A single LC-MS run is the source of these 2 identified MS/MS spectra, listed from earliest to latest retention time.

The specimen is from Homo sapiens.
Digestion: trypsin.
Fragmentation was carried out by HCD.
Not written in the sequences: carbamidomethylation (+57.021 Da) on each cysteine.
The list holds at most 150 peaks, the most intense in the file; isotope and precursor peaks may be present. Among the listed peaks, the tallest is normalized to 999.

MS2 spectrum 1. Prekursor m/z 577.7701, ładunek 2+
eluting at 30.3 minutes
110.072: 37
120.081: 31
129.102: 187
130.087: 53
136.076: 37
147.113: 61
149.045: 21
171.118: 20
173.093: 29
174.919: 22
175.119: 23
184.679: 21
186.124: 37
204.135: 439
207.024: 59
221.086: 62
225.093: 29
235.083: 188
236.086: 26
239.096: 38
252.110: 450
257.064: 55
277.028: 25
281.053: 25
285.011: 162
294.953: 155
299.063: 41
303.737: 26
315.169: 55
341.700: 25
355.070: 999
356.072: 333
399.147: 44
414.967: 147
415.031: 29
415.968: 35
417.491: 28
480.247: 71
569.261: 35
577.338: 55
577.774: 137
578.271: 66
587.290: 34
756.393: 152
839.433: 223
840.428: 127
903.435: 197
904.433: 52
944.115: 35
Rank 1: NHM(ox)YLFEGK
P(correct): 0.99
Lower-ranked matches: none
Explained intensity: 49%; Residues the ladder does not order: N1-H2, Y4-L5, F6-E7
Assignments:
y1	147.113
y2	204.135
y4	480.247
y6	756.393
y7	903.435
b2	252.110
b3	399.147
y1-H2O	129.102
y1-NH3	130.087
y2-H2O	186.124
y3-H2O	315.169
y7-CH4SO	839.433
b2-NH3	235.083
precursor-NH3 2+	569.261
precursor 2+	577.774
imm. H	110.072
imm. F	120.081
imm. Y	136.076
b2-NH3 M+1	236.086
precursor 2+ M+1	578.271
y7 M+1	904.433

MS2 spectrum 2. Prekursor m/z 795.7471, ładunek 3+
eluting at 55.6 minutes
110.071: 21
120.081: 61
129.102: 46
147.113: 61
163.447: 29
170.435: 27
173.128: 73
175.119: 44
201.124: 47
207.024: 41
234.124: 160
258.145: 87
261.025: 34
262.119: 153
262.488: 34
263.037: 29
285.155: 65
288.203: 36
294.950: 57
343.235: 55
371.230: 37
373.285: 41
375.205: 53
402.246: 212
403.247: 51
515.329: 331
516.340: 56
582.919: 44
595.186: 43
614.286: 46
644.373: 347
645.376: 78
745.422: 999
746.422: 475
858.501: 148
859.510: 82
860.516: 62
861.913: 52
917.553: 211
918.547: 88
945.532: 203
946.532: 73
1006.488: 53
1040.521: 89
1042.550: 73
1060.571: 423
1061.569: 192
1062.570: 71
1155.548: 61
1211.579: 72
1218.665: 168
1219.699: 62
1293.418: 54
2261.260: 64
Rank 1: NFLSHVDNLNGLDSLTELNLR via the M+1 peak
P(correct): 0.90
Lower-ranked matches: none
Explained intensity: 76%; Residues the ladder does not order: N1-F2, S4-L9, N10-G11
Assignments:
y1	175.119
y2	288.203
y3	402.246
y4	515.329
y5	644.373
y6	745.422
y7	858.501
y8	945.532
y9	1060.571
b2	262.119
b3	375.205
b9	1040.521
b11	1211.579
y9-H2O	1042.550
b16-H2O 2+	861.913
a2	234.124
internal-LS-CO	173.128
internal-LS	201.124
internal-LNG	285.155
imm. H	110.071
imm. F	120.081
y3 M+1	403.247
y5 M+1	645.376
y6 M+1	746.422
y7 M+1	859.510
y7 M+2	860.516
y8 M+1	946.532
y9 M+1	1061.569
y9 M+2	1062.570